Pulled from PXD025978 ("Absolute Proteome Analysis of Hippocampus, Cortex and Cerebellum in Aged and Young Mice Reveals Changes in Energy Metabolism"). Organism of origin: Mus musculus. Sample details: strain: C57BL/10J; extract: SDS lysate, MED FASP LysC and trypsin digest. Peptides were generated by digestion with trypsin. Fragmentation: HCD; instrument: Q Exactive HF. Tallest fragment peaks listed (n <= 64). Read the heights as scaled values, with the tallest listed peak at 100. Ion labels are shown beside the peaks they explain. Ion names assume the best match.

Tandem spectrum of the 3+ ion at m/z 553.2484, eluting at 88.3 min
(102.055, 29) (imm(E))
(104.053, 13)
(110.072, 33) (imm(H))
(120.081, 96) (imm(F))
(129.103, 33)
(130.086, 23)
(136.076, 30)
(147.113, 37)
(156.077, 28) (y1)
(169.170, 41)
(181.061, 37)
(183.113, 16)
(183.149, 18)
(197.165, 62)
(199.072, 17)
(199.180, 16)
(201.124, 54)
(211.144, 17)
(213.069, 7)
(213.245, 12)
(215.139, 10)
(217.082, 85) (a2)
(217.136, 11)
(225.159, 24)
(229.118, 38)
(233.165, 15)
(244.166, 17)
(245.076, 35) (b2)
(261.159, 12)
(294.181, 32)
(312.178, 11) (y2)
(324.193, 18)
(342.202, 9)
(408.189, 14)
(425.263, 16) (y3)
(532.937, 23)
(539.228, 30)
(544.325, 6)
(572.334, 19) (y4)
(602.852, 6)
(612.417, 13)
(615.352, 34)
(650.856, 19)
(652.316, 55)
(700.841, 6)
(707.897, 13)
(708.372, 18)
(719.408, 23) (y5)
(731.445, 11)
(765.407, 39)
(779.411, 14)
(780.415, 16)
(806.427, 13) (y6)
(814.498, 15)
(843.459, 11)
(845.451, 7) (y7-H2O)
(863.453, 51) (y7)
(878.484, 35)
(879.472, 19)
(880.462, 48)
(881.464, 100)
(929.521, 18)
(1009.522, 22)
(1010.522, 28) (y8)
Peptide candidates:
#1 DESSDNFGSFFLRH - very high, 99%
Modifications: none
Matched intensity: 28%
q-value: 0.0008
Source protein: Leucine-rich PPR motif-containing protein, mitochondrial (Lrpprc, Q6PB66)
Protein positions: 365-378
Taxon: Mus musculus
Precursor neutral mass: 1656.723 Da